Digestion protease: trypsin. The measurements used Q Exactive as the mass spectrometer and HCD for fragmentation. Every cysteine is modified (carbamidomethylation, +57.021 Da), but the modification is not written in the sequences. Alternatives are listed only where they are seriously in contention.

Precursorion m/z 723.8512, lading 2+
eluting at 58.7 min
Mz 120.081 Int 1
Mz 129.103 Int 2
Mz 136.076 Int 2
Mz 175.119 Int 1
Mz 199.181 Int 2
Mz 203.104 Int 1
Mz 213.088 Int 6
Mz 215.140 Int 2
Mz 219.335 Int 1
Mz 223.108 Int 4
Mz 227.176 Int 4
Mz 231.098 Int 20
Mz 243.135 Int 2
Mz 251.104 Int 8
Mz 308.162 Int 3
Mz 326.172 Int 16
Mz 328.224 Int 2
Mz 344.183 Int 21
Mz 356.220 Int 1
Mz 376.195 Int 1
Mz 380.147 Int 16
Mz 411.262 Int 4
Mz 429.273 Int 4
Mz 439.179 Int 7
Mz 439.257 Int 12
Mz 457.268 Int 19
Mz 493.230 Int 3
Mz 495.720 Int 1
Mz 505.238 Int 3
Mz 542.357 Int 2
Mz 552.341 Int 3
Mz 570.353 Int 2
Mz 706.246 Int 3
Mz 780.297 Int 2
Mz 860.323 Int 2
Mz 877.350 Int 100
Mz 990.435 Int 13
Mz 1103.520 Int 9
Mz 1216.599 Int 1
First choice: ETILIPCDENSR
Certainty: 99%
Elemental formula: C59H99N17O23S
Precursor mass error: +4.0 ppm
Bond coverage: 8 of 11
Peak identities: 175.119 y1+ | 199.181 int IL-CO | 203.104 a2+ | 213.088 b2-H2O+ | 215.140 int TI | 227.176 int IL | 231.098 b2+ | 326.172 b3-H2O+ | 328.224 int TIL | 344.183 b3+ | 376.195 y3+ | 429.273 a4+ | 439.179 y7++ | 439.257 b4-H2O+ | 457.268 b4+ | 495.720 y8++ | 505.238 y4+ | 542.357 a5+ | 552.341 b5-H2O+ | 570.353 b5+ | 780.297 y6+ | 860.323 y7-NH3+ | 877.350 y7+ | 990.435 y8+ | 1103.520 y9+ | 1216.599 y10+